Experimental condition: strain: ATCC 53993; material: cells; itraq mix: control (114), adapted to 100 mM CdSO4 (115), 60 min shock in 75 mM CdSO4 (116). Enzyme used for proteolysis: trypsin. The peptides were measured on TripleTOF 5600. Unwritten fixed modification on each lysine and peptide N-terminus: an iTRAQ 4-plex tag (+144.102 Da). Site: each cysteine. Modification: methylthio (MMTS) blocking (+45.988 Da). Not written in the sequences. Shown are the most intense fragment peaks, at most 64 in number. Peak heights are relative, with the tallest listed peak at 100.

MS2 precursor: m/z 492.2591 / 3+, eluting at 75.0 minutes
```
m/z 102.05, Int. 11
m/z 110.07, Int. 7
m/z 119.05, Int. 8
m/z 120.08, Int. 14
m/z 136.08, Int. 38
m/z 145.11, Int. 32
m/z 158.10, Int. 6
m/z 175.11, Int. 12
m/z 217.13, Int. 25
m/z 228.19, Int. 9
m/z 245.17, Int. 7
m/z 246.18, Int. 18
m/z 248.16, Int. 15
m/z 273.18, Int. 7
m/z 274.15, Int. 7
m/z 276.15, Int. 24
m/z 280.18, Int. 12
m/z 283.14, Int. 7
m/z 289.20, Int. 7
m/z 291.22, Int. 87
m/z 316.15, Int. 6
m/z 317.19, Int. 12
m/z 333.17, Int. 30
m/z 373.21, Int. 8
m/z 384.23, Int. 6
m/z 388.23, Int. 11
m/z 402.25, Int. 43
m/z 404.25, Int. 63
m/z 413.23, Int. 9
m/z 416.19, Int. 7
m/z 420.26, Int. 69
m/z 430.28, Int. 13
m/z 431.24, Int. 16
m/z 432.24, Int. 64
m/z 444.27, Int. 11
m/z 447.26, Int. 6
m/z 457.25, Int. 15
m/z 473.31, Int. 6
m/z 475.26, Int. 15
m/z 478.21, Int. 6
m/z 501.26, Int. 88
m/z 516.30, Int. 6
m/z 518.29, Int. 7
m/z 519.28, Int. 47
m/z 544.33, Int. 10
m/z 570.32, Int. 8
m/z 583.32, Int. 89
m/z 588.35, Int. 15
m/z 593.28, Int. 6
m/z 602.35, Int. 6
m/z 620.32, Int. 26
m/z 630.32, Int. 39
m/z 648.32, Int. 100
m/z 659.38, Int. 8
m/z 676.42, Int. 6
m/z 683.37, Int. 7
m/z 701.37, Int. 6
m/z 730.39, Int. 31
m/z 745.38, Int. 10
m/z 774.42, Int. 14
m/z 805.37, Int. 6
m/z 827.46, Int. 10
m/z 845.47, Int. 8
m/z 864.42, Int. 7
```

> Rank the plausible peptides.
MGVSEPFYEK
ID confidence: 0.99
Other contenders: -

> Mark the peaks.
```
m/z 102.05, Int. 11 [imm(E)]
m/z 110.07, Int. 7 [?]
m/z 119.05, Int. 8 [?]
m/z 120.08, Int. 14 [imm(F)]
m/z 136.08, Int. 38 [imm(Y)]
m/z 145.11, Int. 32 [cleaved tag]
m/z 158.10, Int. 6 [?]
m/z 175.11, Int. 12 [?]
m/z 217.13, Int. 25 [?]
m/z 228.19, Int. 9 [?]
m/z 245.17, Int. 7 [?]
m/z 246.18, Int. 18 [?]
m/z 248.16, Int. 15 [a1]
m/z 273.18, Int. 7 [?]
m/z 274.15, Int. 7 [?]
m/z 276.15, Int. 24 [b1]
m/z 280.18, Int. 12 [?]
m/z 283.14, Int. 7 [?]
m/z 289.20, Int. 7 [?]
m/z 291.22, Int. 87 [y1]
m/z 316.15, Int. 6 [internal VSE]
m/z 317.19, Int. 12 [?]
m/z 333.17, Int. 30 [b2]
m/z 373.21, Int. 8 [?]
m/z 384.23, Int. 6 [?]
m/z 388.23, Int. 11 [?]
m/z 402.25, Int. 43 [y2-H2O]
m/z 404.25, Int. 63 [a3]
m/z 413.23, Int. 9 [?]
m/z 416.19, Int. 7 [?]
m/z 420.26, Int. 69 [y2]
m/z 430.28, Int. 13 [?]
m/z 431.24, Int. 16 [?]
m/z 432.24, Int. 64 [b3]
m/z 444.27, Int. 11 [?]
m/z 447.26, Int. 6 [?]
m/z 457.25, Int. 15 [?]
m/z 473.31, Int. 6 [?]
m/z 475.26, Int. 15 [?]
m/z 478.21, Int. 6 [?]
m/z 501.26, Int. 88 [b4-H2O]
m/z 516.30, Int. 6 [?]
m/z 518.29, Int. 7 [?]
m/z 519.28, Int. 47 [b4]
m/z 544.33, Int. 10 [?]
m/z 570.32, Int. 8 [?]
m/z 583.32, Int. 89 [y3]
m/z 588.35, Int. 15 [?]
m/z 593.28, Int. 6 [?]
m/z 602.35, Int. 6 [?]
m/z 620.32, Int. 26 [a5]
m/z 630.32, Int. 39 [?]
m/z 648.32, Int. 100 [b5]
m/z 659.38, Int. 8 [?]
m/z 676.42, Int. 6 [?]
m/z 683.37, Int. 7 [?]
m/z 701.37, Int. 6 [?]
m/z 730.39, Int. 31 [y4]
m/z 745.38, Int. 10 [b6]
m/z 774.42, Int. 14 [?]
m/z 805.37, Int. 6 [?]
m/z 827.46, Int. 10 [y5]
m/z 845.47, Int. 8 [?]
m/z 864.42, Int. 7 [?]
```

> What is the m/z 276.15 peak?
That peak, m/z 276.15, is b1: the first residue (M), charge 1+.